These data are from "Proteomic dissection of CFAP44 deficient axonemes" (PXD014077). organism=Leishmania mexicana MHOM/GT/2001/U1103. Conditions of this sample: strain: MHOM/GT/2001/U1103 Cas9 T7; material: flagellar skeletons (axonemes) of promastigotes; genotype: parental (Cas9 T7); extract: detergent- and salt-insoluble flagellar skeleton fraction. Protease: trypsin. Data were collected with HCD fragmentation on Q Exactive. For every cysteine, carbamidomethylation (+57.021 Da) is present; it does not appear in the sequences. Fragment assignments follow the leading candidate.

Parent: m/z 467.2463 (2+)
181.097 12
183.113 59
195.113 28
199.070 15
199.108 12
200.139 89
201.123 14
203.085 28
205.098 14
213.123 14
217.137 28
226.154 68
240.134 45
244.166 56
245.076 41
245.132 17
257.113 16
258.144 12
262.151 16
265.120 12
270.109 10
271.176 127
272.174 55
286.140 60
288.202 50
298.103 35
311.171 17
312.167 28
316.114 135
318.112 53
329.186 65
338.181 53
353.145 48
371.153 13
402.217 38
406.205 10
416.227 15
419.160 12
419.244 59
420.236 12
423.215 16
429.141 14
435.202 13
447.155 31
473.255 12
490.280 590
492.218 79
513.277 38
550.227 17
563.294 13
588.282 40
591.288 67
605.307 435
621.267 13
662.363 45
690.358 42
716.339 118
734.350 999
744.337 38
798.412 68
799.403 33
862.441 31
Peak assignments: [(183.113, "b2-17"), (200.139, "b2"), (203.085, "internal AM"), (217.137, "internal ML-28"), (240.134, "internal KE-18"), (245.076, "internal ED"), (245.132, "internal ML"), (258.144, "internal KE"), (271.176, "y2-17"), (288.202, "y2"), (298.103, "internal EDA-18"), (311.171, "b3-18"), (316.114, "internal EDA"), (318.112, "internal DAM"), (329.186, "b3"), (402.217, "y3-17"), (419.244, "y3"), (423.215, "y7-17(2+)"), (447.155, "internal EDAM"), (473.255, "y4-17"), (490.280, "y4"), (588.282, "y5-17"), (605.307, "y5"), (716.339, "y6-18"), (734.350, "y6"), (862.441, "y7")]
Top hit: AKEDAMLR (secure)
Modified residues: none
Precursor error: +3.3 ppm
Explained intensity: 75%
Backbone bonds with an ion: 6 of 7
Protein match: Cilia- and flagella-associated protein 53 (LMXM_23_1450, E9AWH7)
Organism: Leishmania mexicana
Measured neutral mass: 932.478 Da
Order taken from the database: L7-R8